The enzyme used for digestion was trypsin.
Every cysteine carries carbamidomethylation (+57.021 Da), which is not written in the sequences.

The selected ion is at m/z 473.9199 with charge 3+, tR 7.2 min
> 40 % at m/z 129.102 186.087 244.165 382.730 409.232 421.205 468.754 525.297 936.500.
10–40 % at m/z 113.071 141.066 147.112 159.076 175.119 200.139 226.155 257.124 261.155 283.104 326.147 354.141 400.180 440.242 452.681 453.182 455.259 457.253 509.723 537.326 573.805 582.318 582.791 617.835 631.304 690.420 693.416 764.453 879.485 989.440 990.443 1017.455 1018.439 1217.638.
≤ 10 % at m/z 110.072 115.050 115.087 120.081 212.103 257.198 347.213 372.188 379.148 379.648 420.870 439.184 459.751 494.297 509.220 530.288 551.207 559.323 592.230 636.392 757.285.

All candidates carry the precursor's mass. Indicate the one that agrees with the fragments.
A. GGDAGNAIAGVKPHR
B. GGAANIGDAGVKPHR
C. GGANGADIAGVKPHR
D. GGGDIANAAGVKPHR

It's B: GGAANIGDAGVKPHR. Count of matched b and y ions: 9 for A, 18 for B, 11 for C and 10 for D.

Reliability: near certain, 99%
Peaks accounted for:
| m/z | ion |
|---|---|
| 468.75 | y9 2+ |
| 186.09 | b3 |
| 409.23 | y3 |
| 936.50 | y9 |
| 382.73 | y7 2+ |
| 525.30 | y10 2+ |
| 693.42 | y6 |
| 764.45 | y7 |
| 537.33 | y4 |
| 617.84 | y12 2+ |
| 582.32 | y11 2+ |
| 175.12 | y1 |
| 354.14 | b5-NH3 |
| 226.16 | int. KP |
| 257.12 | b4 |
| 573.81 | y11-NH3 2+ |
| 440.24 | y8 2+ |
| 1217.64 | y12-NH3 |
| 879.49 | y8 |
| 400.18 | int. NIGD |
| 115.05 | b2 |
| 636.39 | y5 |
| 347.21 | y6 2+ |
| 459.75 | y9-H2O 2+ |
| 110.07 | imm(H) |